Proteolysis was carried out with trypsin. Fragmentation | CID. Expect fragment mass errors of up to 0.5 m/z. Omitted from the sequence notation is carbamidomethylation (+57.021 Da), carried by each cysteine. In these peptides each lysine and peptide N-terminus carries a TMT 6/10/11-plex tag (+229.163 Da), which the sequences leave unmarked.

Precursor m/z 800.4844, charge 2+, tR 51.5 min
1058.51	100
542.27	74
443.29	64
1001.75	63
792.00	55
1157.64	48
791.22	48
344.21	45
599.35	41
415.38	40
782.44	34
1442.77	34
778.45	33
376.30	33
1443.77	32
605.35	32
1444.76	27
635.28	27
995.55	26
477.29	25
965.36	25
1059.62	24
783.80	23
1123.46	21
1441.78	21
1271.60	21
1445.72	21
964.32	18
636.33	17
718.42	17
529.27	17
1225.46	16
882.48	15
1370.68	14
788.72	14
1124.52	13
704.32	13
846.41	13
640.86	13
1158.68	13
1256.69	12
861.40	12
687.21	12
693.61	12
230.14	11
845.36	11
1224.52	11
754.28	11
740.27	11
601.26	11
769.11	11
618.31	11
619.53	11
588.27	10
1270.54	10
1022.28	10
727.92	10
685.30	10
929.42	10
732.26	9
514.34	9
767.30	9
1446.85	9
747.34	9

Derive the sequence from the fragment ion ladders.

The 2+ precursor at m/z 800.4844 corresponds to a neutral mass of 1598.954 Da.

y series, read from the C-terminus, starting from water plus a proton (19.018):
y1 376.30: +357.28 = K(+229.16)
y2 477.29: +100.99 = T
y3 605.35: +128.06 = Q
y4 718.42: +113.07 = L/I
y6 1001.75: +283.33 = a gap (could be P + W, in either order)
y7 1058.51: +56.76 = G
y8 1157.64: +99.13 = V
y9 1256.69: +99.05 = V
Beyond the last y ion, up to the whole peptide (MH+): 343.27 = N with the terminal +229.16

b-ion ladder, read starting at the N-terminus, from a single proton (1.007):
b1 344.21: +343.20 = N with the terminal +229.16
b2 443.29: +99.08 = V
b3 542.27: +98.98 = V
b4 599.35: +57.08 = G
b6 882.48: +283.13 = a gap (could be P + W, in either order)
b7 995.55: +113.07 = L/I
b9 1224.52: +228.97 = a gap (could be D + N, or Q + T, in either order)
Interval from the last b ion to the full peptide (MH+ less H2O): 357.43 = K(+229.16)

Partial sequence: NVVG(283.13 Da)LQTK. Leu and Ile weigh the same, so both are written L.

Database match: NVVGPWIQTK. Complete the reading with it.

283.13 = PW (calculated 283.132)
Whole peptide: calculated 1598.955 Da, measured 1598.954.

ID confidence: very strong
Annotated peaks: 376.30 [y1 +K] | 477.29 [y2 +T] | 605.35 [y3 +Q] | 718.42 [y4 +I] | 1001.75 [y6 +PW] | 1058.51 [y7 +G] | 1157.64 [y8 +V] | 1256.69 [y9 +V] | 344.21 [b1 +N] | 443.29 [b2 +V] | 542.27 [b3 +V] | 599.35 [b4 +G] | 882.48 [b6 +PW] | 995.55 [b7 +I] | 1224.52 [b9 +QT] | 588.27 [y3-17] | 415.38 [a2] | 514.34 [a3] | 791.22 [p-18^2] | 1059.62 [y7 isotope] | 1158.68 [y8 isotope]